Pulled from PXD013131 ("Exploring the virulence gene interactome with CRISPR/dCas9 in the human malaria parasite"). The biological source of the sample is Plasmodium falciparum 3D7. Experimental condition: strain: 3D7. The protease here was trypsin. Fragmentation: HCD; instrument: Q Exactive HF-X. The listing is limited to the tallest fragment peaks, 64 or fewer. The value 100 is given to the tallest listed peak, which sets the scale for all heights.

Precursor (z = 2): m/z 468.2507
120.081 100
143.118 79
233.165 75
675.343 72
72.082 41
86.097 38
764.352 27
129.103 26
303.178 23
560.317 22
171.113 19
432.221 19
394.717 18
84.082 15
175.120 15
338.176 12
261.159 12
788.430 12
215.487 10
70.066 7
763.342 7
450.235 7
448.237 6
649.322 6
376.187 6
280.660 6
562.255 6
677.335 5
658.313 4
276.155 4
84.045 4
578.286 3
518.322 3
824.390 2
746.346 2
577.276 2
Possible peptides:
  FLDKEQR (0.99)
Mods: none
Chemical formula: C41H66N12O13
Theoretical neutral mass: 934.4872 Da
Precursor mass error: -0.4 ppm
Matched intensity: 63%
Source protein: High molecular weight rhoptry protein 3 (RhopH3, Q8I395)
Location: 123-129
Observed mass: 934.487 Da
Order not shown by the fragments: none
Ions assigned:
120.081,imm F
233.165,a2
675.343,y5
86.097,imm L/I
303.178,y2
560.317,y4
432.221,y3
394.717,y6²⁺
84.082,imm K-NH3
175.120,y1
338.176,y5²⁺
261.159,b2
788.430,y6
376.187,b3
280.660,y4²⁺
658.313,y5-NH3
84.045,imm E-H2O